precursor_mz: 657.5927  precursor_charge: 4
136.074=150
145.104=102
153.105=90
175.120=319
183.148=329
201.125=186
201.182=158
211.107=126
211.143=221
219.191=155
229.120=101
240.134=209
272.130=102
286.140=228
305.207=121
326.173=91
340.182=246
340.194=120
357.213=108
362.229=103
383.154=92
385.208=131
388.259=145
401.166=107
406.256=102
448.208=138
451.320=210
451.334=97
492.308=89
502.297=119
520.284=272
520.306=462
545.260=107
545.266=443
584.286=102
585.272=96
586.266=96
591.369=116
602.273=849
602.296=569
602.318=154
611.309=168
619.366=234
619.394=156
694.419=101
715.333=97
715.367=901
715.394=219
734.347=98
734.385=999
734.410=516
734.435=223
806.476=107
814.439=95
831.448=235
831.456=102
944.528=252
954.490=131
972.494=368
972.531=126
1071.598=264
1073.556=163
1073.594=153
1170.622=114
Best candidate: (+304.21)-TNVDPIEVGDIVVGTVLGPGSER
Probability: 99%
Modified residues: an iTRAQ 8-plex tag on the N-terminus
Matched intensity: 53%
Bonds covered: 15 of 22
Observed mass: 2626.342 Da
Order not fixed by the main ion series: V8-V12, G14-T15, G20-E22
Peak labels:
175.12 → y1
183.15 → internal PI-CO
211.11 → internal EV-H2O
211.14 → internal PI
229.12 → internal EV
286.14 → internal EVG
326.17 → internal DPI
357.21 → internal VVGT
385.21 → internal VGDI
401.17 → internal EVGD
406.26 → b1
448.21 → y4
492.31 → a2
502.30 → b2-H2O
520.31 → b2
545.27 → y5
584.29 → y6-H2O
585.27 → y6-NH3
591.37 → a3
602.30 → y6
619.37 → b3
715.37 → y7
734.41 → b4
814.44 → y8
831.45 → b5
944.53 → b6
954.49 → y10-H2O
972.49 → y10
1071.60 → y11
1073.59 → b7

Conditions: The origin of the sample is Arachis hypogaea. The sample: run type: fraction series; material: shell; extract: high-pH reversed-phase peptide fraction; itraq channels: mixed treatment conditions. Digestion was done with trypsin. The instrument was TripleTOF 5600.